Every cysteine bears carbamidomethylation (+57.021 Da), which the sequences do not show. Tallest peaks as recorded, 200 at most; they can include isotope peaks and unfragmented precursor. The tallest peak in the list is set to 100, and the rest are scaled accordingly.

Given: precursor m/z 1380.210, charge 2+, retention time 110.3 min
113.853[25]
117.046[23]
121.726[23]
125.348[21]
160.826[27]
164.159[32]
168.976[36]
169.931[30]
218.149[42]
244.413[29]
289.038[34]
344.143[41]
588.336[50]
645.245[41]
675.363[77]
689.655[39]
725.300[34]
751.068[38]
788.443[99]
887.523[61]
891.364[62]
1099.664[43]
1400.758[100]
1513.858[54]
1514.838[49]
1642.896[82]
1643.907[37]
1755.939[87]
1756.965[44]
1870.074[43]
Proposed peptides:
- VEDTLM[+15.9949]GEILEIDADLVVLSAGLEAK (90%)
Modified residues: oxidation on M6
Formula: C120H203N27O44S
Matched intensity: 60%
Backbone bonds with an ion: 12 of 25
Taxon: Methanococcus maripaludis
Neutral mass: 2758.405 Da
Order not shown by the fragments: V1-D3, T4-E8, D13-D15, L16-V17, A21-E24, A25-K26
Annotation:
mz,ion
218.149,y2
344.143,b3
588.336,y6
675.363,y7
788.443,y8
887.523,y9
891.364,b8
1099.664,y11
1400.758,y14
1513.858,y15
1642.896,y16
1643.907,y16 isotope
1755.939,y17

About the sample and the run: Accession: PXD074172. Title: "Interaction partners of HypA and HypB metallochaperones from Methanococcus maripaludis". Source species: Methanococcus maripaludis. Strep-tagged bait proteins purified on Strep-Tactin resin; bait-containing fractions combined and processed (some as gel bands); LC-MS/MS on Orbitrap Fusion Lumos. Conditions of this sample: material: Strep-Tactin affinity-purified protein complexes. Proteins were proteolysed with trypsin. Measurements were performed with Orbitrap Fusion Lumos as the instrument.